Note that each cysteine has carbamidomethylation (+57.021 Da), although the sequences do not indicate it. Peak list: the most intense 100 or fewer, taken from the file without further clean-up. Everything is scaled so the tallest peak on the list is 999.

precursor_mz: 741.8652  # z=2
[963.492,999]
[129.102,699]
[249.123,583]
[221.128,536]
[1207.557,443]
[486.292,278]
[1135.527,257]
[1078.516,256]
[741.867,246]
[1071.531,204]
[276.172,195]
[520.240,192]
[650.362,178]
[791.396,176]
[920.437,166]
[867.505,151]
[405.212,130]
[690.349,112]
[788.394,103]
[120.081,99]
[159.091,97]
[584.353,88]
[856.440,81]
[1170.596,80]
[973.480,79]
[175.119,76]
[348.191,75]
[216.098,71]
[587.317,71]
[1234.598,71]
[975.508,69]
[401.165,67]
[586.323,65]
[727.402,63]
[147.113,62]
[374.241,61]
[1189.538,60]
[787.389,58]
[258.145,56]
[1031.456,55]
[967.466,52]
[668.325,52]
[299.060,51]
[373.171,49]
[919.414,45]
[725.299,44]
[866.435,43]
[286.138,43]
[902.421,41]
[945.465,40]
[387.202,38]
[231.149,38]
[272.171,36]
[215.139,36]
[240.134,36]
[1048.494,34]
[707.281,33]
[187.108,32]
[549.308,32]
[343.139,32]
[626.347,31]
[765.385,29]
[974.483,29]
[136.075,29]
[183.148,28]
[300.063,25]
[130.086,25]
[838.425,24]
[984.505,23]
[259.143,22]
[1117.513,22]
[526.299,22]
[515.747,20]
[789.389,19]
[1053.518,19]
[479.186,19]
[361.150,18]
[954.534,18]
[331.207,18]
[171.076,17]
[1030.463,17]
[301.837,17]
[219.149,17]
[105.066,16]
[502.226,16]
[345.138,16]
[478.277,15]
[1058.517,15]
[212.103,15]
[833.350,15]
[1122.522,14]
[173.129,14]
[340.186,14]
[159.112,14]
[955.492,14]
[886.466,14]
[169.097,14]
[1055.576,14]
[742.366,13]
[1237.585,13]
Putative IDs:
1) TFVSQETGM(ox)PIEK, probability 90%
Mods: oxidation on M9
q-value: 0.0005
Source protein: Ubiquitin-like domain-containing protein (SMACR_02336, A0A8S8ZYD1)
Location: 119-131
Organism: Sordaria macrospora
Neutral mass: 1481.716 Da
Order not fixed by the main ion series: T1-F2, G8-M9, P10-I11
Ions assigned: 120.081 -> immonium F, 129.102 -> y1-H2O, 130.086 -> y1-NH3, 147.113 -> y1, 221.128 -> a2, 249.123 -> b2, 258.145 -> y2-H2O, 340.186 -> internal-PIE, 345.138 -> internal-SQE, 348.191 -> b3, 486.292 -> y4, 515.747 -> y9-H2O++, 626.347 -> y6-CH4SO, 690.349 -> y6, 727.402 -> y7-CH4SO, 791.396 -> y7, 856.440 -> y8-CH4SO, 902.421 -> y8-H2O, 920.437 -> y8, 1048.494 -> y9, 1071.531 -> y10-CH4SO, 1117.513 -> y10-H2O, 1135.527 -> y10, 1170.596 -> y11-CH4SO, 1207.557 -> b11, 1234.598 -> y11
Likely also present: FKEDPTDTAFGVR/2 at m/z 741.86, with 175.119 -> y1, 276.172 -> b2, 331.207 -> y3, 405.212 -> b3, 478.277 -> y4, 520.240 -> b4, 650.362 -> y6, 765.385 -> y7, 866.435 -> y8, 963.492 -> y9, 1078.516 -> y10

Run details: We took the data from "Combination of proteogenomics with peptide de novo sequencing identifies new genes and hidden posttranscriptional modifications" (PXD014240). Species of origin: Sordaria macrospora. Experimental condition: strain: R19027 (wild type); genotype: wild type; genome: PRJNA391581; material: mycelium; time: 7 days; medium: BMM liquid medium; method: trypsin digestion, pH 8. Peptides were produced with trypsin as the protease.